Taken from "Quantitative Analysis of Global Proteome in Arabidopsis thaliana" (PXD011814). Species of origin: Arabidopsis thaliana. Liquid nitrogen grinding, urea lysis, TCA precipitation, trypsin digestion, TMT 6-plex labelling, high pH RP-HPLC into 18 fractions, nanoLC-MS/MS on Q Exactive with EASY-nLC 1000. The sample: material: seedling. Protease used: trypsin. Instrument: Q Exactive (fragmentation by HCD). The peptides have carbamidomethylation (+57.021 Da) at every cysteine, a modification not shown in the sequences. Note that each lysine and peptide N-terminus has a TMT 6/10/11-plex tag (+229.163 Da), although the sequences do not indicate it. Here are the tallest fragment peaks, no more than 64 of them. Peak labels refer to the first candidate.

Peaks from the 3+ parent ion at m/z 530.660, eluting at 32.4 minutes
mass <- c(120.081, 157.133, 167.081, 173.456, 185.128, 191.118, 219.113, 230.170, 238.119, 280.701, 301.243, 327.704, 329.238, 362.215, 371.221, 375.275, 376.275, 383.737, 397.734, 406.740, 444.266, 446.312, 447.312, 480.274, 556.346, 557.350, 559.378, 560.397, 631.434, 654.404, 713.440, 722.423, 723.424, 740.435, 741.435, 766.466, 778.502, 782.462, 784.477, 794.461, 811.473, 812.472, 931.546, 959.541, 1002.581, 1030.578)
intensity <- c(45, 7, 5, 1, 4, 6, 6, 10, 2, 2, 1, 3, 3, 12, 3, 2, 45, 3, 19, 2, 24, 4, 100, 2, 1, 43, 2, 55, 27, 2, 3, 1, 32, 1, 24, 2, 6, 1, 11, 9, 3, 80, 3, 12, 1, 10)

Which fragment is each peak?
120.081 → imm(F)
157.133 → internal AL-CO
185.128 → internal AL
191.118 → internal AF-CO
219.113 → internal AF
230.170 → intact tag
280.701 → y3++
301.243 → a1
329.238 → b1
376.275 → y1
444.266 → b2
447.312 → y2
557.350 → b3
560.397 → y3
631.434 → y4
654.404 → b4
713.440 → a5
723.424 → b5-H2O
741.435 → b5
778.502 → y5
784.477 → a6
794.461 → b6-H2O
812.472 → b6
931.546 → a7
959.541 → b7
1002.581 → a8
1030.578 → b8

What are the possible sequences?
VDLPSAFALAK
Match probability: 99%